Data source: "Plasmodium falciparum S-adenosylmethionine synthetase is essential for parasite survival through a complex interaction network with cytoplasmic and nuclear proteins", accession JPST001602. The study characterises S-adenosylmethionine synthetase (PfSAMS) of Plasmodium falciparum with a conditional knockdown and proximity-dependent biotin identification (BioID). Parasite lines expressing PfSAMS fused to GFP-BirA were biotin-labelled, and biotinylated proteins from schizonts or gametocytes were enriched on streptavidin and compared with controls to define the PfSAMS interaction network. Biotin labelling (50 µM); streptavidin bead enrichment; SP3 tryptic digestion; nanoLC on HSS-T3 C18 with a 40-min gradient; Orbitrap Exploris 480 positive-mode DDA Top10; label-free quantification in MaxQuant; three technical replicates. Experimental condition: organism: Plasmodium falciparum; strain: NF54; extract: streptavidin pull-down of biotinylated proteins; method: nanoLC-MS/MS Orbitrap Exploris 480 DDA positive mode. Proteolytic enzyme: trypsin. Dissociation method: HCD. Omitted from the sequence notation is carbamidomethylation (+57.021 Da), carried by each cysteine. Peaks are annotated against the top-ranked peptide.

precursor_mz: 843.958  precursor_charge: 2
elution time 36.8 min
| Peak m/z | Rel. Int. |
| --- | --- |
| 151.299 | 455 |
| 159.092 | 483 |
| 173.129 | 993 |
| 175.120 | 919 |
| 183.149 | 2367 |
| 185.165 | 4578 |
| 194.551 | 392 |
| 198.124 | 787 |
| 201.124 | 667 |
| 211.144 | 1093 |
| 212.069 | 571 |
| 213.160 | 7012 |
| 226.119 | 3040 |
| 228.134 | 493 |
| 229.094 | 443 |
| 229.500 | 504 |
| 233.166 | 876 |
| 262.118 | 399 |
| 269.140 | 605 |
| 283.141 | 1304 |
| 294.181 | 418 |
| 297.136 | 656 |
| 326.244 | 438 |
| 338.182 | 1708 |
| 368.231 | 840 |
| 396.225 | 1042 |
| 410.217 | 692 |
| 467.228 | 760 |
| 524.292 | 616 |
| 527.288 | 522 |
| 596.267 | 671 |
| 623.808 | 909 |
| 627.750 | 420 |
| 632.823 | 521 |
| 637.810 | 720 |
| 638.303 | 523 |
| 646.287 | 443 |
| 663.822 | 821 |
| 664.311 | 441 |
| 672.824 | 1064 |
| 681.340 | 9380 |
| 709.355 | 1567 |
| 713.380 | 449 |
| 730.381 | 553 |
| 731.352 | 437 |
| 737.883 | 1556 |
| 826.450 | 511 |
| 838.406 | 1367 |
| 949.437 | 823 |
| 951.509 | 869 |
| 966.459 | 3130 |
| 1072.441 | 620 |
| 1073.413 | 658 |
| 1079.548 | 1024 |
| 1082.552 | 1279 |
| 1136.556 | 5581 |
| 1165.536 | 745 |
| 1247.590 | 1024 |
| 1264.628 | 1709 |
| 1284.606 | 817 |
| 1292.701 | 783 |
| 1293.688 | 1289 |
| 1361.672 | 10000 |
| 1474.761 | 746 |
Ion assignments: y1 +R 175.120, y2 +Y 338.182, y3 +E 467.228, y4 +E 596.267, y5 +L 709.355, y6 +E 838.406, y7 +Q 966.459, y8 +I 1079.548, y9 +G 1136.556, y10 +Q 1264.628, y10²⁺ 632.823, y11 +P 1361.672, y11²⁺ 681.340, y12 +L 1474.761, y12²⁺ 737.883, b2 +VL 213.160, b3 +L 326.244, y7-NH3 949.437, y10-NH3 1247.590, y10-H2O²⁺ 623.808, y11-NH3²⁺ 672.824, a2 185.165, internal-LP-CO 183.149, internal-PQ-CO 198.124, internal-LP 211.144, internal-PQ 226.119, internal-PQG 283.141, internal-LPQG 396.225
Candidate sequences:
1) VLLPQGIQELEEYR - 0.99
Modifications: none | Elemental formula: C76H123N19O24 | Share of listed intensity explained: 74% | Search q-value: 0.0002